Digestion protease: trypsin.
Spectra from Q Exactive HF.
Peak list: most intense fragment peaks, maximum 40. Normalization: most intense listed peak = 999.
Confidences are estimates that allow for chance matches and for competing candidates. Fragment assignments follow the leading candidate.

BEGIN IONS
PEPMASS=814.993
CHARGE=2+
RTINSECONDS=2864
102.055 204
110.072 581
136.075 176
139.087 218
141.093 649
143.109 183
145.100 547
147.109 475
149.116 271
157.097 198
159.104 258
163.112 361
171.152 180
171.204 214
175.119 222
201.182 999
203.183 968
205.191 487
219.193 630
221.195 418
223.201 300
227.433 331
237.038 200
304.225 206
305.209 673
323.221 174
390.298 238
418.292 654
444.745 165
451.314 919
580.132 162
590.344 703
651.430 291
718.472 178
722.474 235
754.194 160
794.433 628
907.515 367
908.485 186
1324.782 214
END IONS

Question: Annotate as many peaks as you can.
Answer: 451.314 = y1; 651.430 = y3; 722.474 = y4; 418.292 = b1; 590.344 = b3; 794.433 = b5; 907.515 = b6; 390.298 = a1; 305.209 = tag ion

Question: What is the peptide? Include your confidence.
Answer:
1) [iTRAQ8plex]-IGDFGLATVK[iTRAQ8plex], 99%

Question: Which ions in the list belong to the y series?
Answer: y1, y3 and y4.

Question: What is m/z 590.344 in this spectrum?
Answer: The peak at m/z 590.344 is b3: the first 3 residues (IGD), charge 1+.